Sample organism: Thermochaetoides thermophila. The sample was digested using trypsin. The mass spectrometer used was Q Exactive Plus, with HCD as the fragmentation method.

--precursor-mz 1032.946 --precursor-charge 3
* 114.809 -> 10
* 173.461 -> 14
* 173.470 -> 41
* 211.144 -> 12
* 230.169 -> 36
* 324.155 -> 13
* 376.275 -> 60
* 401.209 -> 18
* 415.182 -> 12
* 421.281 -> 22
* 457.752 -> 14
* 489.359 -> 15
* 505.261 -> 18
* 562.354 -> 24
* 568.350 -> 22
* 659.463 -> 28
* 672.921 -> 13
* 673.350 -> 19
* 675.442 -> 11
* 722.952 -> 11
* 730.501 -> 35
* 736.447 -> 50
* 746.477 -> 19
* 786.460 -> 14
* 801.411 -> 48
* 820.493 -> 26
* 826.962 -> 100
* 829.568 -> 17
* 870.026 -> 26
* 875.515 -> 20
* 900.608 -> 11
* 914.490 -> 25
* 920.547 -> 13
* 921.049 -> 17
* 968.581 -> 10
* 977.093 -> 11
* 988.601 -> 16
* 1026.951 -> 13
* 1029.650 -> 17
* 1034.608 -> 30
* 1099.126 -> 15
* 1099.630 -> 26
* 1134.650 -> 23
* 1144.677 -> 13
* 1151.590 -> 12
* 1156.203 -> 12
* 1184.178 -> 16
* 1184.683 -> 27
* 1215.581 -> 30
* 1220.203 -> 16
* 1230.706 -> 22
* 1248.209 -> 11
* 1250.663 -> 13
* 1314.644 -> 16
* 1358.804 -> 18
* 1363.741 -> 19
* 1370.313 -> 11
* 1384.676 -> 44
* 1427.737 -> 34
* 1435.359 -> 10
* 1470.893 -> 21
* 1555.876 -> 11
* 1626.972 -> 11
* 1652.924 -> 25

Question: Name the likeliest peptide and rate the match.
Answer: [TMT6plex]-QSIVESLK[TMT6plex]QPAVTLDEAVAGLLK[TMT6plex] (good, 90%)

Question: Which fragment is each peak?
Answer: 376.275 (y1 +K[TMT6plex]), 489.359 (y2 +L), 659.463 (y4 +GL), 730.501 (y5 +A), 829.568 (y6 +V), 900.608 (y7 +A), 1029.650 (y8 +E), 1144.677 (y9 +D), 1358.804 (y11 +TL), 1156.203 (y18^2), 1370.313 (y22^2), 786.460 (b5), 736.447 (b9^2), 820.493 (b11^2 +PA), 870.026 (b12^2 +V), 920.547 (b13^2 +T), 977.093 (b14^2 +L), 1034.608 (b15^2 +D), 1099.126 (b16^2 +E), 1134.650 (b17^2 +A), 1184.178 (b18^2 +V), 1248.209 (b20^2 +AG), 1026.951 (precursor-H2O^3), 415.182 (int(DEAV)), 230.169 (cleaved tag), 921.049 (b13^2+i), 1099.630 (b16^2+i), 1184.683 (b18^2+i)

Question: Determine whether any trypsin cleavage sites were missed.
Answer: Total missed: 1 (after K8).